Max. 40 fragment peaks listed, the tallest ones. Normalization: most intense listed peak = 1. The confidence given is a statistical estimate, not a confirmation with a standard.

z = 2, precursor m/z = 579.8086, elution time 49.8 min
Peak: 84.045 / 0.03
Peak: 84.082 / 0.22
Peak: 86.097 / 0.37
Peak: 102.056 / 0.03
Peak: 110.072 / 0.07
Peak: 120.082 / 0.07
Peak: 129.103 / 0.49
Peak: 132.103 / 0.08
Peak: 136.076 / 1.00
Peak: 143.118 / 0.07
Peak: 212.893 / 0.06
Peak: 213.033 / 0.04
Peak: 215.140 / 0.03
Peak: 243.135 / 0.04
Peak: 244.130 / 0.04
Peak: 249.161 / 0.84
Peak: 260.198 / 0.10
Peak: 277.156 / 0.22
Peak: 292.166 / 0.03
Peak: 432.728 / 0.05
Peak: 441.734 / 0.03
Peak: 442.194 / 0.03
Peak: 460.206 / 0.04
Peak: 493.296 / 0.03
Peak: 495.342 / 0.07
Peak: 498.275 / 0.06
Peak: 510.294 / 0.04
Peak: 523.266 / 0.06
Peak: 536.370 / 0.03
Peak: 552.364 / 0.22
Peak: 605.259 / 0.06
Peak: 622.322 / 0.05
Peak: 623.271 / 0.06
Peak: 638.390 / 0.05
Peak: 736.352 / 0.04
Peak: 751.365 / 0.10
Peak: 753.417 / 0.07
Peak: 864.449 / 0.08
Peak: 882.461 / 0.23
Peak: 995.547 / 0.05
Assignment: YLEDKSYKL (confidence 99%)
Modifications: none
Elemental formula: C54H83N11O17
Monoisotopic mass: 1157.5968 Da
Mass error: +5.0 ppm
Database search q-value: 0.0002
Neutral mass: 1157.603 Da
Order not shown by the fragments: none
Annotated peaks: 84.05 = Imm-E-H2O, 84.08 = Imm-K-NH3, 86.10 = Imm-L/I, 102.06 = Imm-E, 132.10 = y_1, 136.08 = Imm-Y, 215.14 = int(LE-CO), 243.14 = int(LE), 244.13 = int(DK), 249.16 = a_2, 260.20 = y_2, 277.16 = b_2, 292.17 = int(YK), 432.73 = y_7-H2O(2+), 441.73 = y_7(2+), 460.21 = int(EDKS), 498.28 = y_8(2+), 510.29 = y_4, 638.39 = y_5, 736.35 = b_6, 753.42 = y_6, 864.45 = y_7-H2O, 882.46 = y_7, 995.55 = y_8

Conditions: Sample from Homo sapiens. Conditions of this sample: strain: HAP1; material: cultured cells; extract: HLA class I immunopeptides (W6/32 immunoprecipitation). Measurement was carried out with no protease digestion. Peptides were fragmented with HCD and the spectra were recorded on Q Exactive HF.